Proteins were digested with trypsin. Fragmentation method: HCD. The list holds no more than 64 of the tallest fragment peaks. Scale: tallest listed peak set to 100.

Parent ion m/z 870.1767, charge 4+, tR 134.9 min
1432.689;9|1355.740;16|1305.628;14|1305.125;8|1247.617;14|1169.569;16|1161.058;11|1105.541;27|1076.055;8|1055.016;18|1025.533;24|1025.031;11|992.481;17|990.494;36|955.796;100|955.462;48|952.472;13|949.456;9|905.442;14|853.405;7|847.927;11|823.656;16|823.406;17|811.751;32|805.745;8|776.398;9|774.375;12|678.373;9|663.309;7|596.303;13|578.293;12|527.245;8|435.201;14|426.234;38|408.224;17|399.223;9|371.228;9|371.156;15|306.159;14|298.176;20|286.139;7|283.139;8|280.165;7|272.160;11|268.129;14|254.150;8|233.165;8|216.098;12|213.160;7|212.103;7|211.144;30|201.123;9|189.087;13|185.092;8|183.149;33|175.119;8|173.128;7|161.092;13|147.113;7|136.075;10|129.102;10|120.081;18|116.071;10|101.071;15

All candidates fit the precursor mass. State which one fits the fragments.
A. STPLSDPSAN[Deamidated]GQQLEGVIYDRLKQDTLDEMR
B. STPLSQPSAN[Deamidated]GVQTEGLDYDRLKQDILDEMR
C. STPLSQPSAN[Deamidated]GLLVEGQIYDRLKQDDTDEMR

B fits best.

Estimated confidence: confident
Fragment ions: 101.071 [imm(Q)], 136.075 [imm(Y)], 161.092 [a2], 175.119 [y1], 189.087 [b2], 268.129 [b3-H2O], 280.165 [int PLS-H2O], 286.139 [b3], 298.176 [int PLS], 306.159 [y2], 371.156 [int PSAN[Deamidated]], 371.228 [a4], 399.223 [b4], 426.234 [int PLSQ], 435.201 [y3], 527.245 [int PSAN[Deamidated]GV], 596.303 [b6-H2O], 663.309 [y5], 776.398 [y6], 847.927 [y13^2], 905.442 [y14^2], 955.462 [y25^3], 955.796 [y25^3+i], 990.494 [y16^2], 1055.016 [y17^2], 1105.541 [y18^2], 1161.058 [y19-NH3^2], 1169.569 [y19^2], 1247.617 [y21^2], 1305.125 [y22^2], 1305.628 [y22^2+i], 1432.689 [y25^2]